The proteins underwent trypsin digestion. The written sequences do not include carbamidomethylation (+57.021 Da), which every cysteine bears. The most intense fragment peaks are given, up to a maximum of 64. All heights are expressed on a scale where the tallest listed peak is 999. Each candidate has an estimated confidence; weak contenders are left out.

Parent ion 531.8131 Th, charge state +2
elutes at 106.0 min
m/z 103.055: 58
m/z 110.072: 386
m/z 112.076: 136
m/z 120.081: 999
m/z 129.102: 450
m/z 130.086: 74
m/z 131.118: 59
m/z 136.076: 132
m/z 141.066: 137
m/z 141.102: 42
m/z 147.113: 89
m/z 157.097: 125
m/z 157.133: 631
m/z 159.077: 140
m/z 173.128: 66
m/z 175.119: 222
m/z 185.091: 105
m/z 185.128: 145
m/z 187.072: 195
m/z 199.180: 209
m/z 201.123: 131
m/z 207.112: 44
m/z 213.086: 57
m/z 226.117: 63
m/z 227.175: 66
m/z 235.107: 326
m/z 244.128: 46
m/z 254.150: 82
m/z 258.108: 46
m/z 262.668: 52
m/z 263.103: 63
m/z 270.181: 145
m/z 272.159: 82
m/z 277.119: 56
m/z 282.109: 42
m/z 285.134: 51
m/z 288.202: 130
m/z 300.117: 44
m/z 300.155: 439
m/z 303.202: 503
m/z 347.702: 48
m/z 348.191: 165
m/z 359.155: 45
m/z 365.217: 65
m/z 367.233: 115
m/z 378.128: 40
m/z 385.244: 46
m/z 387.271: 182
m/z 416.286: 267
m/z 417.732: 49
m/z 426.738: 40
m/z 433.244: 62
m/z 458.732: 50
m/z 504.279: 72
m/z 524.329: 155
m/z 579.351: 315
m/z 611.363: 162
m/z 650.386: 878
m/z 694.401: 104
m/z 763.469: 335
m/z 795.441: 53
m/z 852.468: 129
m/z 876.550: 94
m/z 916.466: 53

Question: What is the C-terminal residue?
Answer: Lysine, i.e. K.

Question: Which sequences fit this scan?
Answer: ADLIAYLK(fo)K
Estimated probability: 90%
Other contenders: none

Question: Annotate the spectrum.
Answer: y1-H2O = 129.102, y1-NH3 = 130.086, immonium Y = 136.076, y1 = 147.113, a2 = 159.077, b2 = 187.072, a3 = 272.159, b3 = 300.155, y2 = 303.202, internal IAY = 348.191, y3 = 416.286, internal YLK(fo) = 433.244, internal AYLK(fo) = 504.279, y4 = 579.351, y5 = 650.386, y6 = 763.469, y7 = 876.550

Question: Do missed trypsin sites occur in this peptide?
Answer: There are none.

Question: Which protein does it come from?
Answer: Cytochrome c, somatic (Cycs, P62897), residues 93 to 101.

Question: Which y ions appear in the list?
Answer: y1, y2, y3, y4, y5, y6 and y7.